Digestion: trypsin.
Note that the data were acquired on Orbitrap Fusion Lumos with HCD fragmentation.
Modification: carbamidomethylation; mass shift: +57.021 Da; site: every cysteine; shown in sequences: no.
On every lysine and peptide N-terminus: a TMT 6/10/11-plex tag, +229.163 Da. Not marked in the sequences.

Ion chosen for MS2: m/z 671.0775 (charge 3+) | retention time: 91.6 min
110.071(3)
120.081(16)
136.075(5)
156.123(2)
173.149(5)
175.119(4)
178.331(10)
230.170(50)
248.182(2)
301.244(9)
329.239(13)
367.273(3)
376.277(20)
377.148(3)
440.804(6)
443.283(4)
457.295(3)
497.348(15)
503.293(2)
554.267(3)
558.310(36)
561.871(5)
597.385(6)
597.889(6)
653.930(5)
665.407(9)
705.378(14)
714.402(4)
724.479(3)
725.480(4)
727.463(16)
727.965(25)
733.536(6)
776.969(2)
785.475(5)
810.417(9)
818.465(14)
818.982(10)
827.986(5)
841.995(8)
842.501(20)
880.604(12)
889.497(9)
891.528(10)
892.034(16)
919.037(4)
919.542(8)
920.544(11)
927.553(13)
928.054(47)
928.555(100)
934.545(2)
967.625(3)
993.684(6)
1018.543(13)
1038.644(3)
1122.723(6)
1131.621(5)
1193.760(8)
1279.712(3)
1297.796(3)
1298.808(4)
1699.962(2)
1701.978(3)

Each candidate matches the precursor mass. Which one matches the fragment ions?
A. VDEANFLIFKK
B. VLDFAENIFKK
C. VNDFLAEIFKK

Final answer: C, VNDFLAEIFKK. Count the b and y ions that match: 12 for A, 12 for B and 22 for C.

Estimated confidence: 99%
Marked peaks:
y1 +K 376.277
y2 +K 733.536
y2²⁺ 367.273
y3 +F 880.604
y3²⁺ 440.804
y4 +I 993.684
y4²⁺ 497.348
y5 +E 1122.723
y5²⁺ 561.871
y6 +A 1193.760
y6²⁺ 597.385
y7²⁺ +L 653.930
y8²⁺ +F 727.463
y10²⁺ +ND 841.995
b1 +V 329.239
b2 +N 443.283
b3 +D 558.310
b4 +F 705.378
b5 +L 818.465
b6 +A 889.497
b7 +E 1018.543
b8 +I 1131.621
a1 301.244
p-NH3³⁺ 665.407
int(NDF) 377.148
Imm-F 120.081
intact tag 230.170
y6²⁺ M+1 597.889
y8²⁺ M+1 727.965